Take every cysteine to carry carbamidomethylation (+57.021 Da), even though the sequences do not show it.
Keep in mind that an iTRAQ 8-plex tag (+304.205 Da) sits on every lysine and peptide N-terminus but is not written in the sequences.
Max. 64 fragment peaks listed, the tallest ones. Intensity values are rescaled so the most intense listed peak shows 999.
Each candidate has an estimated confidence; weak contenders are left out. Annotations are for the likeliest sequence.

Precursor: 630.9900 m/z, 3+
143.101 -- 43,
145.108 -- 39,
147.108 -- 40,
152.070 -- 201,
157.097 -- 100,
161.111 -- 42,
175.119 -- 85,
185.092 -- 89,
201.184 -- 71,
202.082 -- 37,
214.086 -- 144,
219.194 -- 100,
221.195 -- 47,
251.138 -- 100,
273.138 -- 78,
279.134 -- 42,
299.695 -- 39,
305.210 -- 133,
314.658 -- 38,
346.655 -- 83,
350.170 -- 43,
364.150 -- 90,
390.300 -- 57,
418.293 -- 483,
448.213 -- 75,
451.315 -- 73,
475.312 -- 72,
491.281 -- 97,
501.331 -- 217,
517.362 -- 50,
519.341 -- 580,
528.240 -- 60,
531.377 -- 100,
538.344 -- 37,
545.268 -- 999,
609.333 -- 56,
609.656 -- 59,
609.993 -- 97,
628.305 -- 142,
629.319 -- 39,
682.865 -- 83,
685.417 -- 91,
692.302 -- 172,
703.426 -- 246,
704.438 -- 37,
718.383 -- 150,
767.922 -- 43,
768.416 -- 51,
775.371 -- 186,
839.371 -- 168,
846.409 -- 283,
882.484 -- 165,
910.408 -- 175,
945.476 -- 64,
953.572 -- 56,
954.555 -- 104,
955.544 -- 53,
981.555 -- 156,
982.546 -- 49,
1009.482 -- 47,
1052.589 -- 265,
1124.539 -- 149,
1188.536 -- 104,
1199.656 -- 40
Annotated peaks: none made
Peptide call: unidentified
Measured neutral mass: 1889.948 Da

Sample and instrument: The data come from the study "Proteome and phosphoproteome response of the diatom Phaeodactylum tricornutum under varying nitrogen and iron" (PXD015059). Sample origin: Phaeodactylum tricornutum. The protein sample was treated with trypsin for digestion. Note that the instrument was LTQ Orbitrap Velos.